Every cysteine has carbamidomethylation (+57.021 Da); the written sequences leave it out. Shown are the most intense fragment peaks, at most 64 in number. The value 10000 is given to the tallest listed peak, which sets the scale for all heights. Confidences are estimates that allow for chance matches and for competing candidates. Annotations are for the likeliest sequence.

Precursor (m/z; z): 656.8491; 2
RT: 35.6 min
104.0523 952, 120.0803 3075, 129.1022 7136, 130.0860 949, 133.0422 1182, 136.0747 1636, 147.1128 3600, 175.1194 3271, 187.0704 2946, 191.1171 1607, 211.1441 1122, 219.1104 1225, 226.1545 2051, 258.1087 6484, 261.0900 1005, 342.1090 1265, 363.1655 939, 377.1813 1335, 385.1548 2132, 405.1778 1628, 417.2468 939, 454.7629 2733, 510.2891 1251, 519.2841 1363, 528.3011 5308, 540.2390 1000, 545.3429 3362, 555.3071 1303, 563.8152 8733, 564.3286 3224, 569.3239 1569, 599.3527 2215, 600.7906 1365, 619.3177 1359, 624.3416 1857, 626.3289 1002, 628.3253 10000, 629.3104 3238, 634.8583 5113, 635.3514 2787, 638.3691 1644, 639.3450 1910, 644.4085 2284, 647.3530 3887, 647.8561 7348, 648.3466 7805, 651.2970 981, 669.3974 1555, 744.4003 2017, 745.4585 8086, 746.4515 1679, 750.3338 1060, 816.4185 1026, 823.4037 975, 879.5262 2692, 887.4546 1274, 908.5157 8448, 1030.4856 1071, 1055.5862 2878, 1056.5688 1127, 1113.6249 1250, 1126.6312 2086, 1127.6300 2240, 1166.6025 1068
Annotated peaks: 175.1194 y1 +R, 417.2468 y3 +LE, 545.3429 y4 +K, 644.4085 y5 +V, 745.4585 y6 +T, 908.5157 y7 +Y, 454.7629 y7(2+), 1055.5862 y8 +F, 528.3011 y8(2+), 1126.6312 y9 +A, 563.8152 y9(2+), 187.0704 b2 +GE, 258.1087 b3 +A, 405.1778 b4 +F, 519.2841 y8-H2O(2+), 555.3071 y9-NH3(2+), 750.3338 b7-H2O, 377.1813 a4, 647.8561 precursor-H2O(2+), 648.3466 precursor-NH3(2+), 120.0803 immonium F, 136.0747 immonium Y, 1127.6300 y9 iso1
Peptide call: GEAFYTVKLER
Confidence in the match: confident
Modified residues: none
Calculated monoisotopic mass: 1311.6823 Da
Error: +1.0 ppm
Matched intensity: 50%
Cleavages seen: 8 of 10
Measured neutral mass: 1311.684 Da

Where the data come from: Recorded for this sample: run type: standard. Ions fragmented via HCD. These are synthetic peptides, not a digest.